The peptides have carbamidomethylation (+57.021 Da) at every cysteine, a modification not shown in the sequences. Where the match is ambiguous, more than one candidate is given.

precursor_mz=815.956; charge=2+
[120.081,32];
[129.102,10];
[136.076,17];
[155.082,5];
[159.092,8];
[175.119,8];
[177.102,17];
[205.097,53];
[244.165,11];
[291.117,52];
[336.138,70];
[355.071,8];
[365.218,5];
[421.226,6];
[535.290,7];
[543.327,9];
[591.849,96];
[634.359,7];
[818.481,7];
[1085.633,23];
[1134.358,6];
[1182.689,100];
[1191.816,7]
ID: GFMLPPGLAIVGFSPK, probability 0.99
Modifications: none; Elemental formula: C79H123N17O18S; Share of listed intensity explained: 80%; Cleavages seen: 8 of 15; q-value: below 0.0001; Taxon: Paracoccus denitrificans; Stretches of unproven order: G1-F2, P6-L8, A9-I10, G12-S14, P15-K16
Annotation: y2 at 244.165 | y5 at 535.290 | y6 at 634.359 | y8 at 818.481 | y11 at 1085.633 | y11 2+ at 543.327 | y12 at 1182.689 | y12 2+ at 591.849 | b2 at 205.097 | b3 at 336.138 | y1-H2O at 129.102 | a2 at 177.102 | PG internal at 155.082 | LPPG internal at 365.218 | immonium F at 120.081

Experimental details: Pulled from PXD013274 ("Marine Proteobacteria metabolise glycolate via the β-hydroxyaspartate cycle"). The biological source of the sample is Paracoccus denitrificans PD1222. Recorded for this sample: strain: PD1222; material: cells; time: mid-exponential phase; extract: SDS lysate, tryptic peptides (SP3). Digest: trypsin. Source instrument: Q Exactive.